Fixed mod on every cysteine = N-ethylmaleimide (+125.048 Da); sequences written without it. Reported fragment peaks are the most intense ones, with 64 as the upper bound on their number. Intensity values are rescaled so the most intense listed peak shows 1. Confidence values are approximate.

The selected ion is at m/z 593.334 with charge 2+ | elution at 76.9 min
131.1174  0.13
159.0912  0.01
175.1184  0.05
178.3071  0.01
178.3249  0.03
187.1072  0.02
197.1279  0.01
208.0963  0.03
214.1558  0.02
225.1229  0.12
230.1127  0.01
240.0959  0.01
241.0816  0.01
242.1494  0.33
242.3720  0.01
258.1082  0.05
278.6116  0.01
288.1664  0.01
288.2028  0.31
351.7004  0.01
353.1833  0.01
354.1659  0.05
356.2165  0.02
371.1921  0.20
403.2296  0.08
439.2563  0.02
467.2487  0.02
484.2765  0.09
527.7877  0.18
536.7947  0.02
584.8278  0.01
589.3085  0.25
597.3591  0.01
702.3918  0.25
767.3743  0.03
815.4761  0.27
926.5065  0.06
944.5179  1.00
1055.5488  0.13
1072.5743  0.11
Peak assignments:
| m/z | ion |
|---|---|
| 944.52 | y7 |
| 242.15 | b2 |
| 288.20 | y2 |
| 815.48 | y6 |
| 589.31 | y4 |
| 702.39 | y5 |
| 371.19 | b3 |
| 527.79 | y8-H2O 2+ |
| 1055.55 | y8-NH3 |
| 225.12 | b2-NH3 |
| 1072.57 | y8 |
| 484.28 | b4 |
| 403.23 | y3 |
| 926.51 | y7-H2O |
| 258.11 | internal-QE |
| 175.12 | y1 |
| 354.17 | b3-NH3 |
| 536.79 | y8 2+ |
| 467.25 | b4-NH3 |
| 214.16 | a2 |
| 356.22 | internal-ELL |
| 159.09 | imm. W |
| 230.11 | internal-QE-CO |
| 353.18 | b3-H2O |
| 351.70 | y5 2+ |
| 597.36 | b5 |
| 240.10 | internal-QE-H2O |
Best match: IQELLWDLR
ID confidence: 99%
Elemental formula: C55H88N14O15; Intensity explained: 92%; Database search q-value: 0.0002

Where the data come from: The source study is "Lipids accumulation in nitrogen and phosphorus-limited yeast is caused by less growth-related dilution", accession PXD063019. Species listed for the study: Yarrowia lipolytica and Rhodotorula toruloides. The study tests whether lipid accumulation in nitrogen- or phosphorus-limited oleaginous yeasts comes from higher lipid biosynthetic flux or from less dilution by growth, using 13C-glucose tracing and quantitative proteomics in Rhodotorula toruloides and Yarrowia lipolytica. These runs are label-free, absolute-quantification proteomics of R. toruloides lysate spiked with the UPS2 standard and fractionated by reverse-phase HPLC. Experimental condition: strain: IFO0880; material: cells; method: label-free data-dependent acquisition, Orbitrap Fusion Lumos. Enzyme: trypsin. Fragmentation: HCD.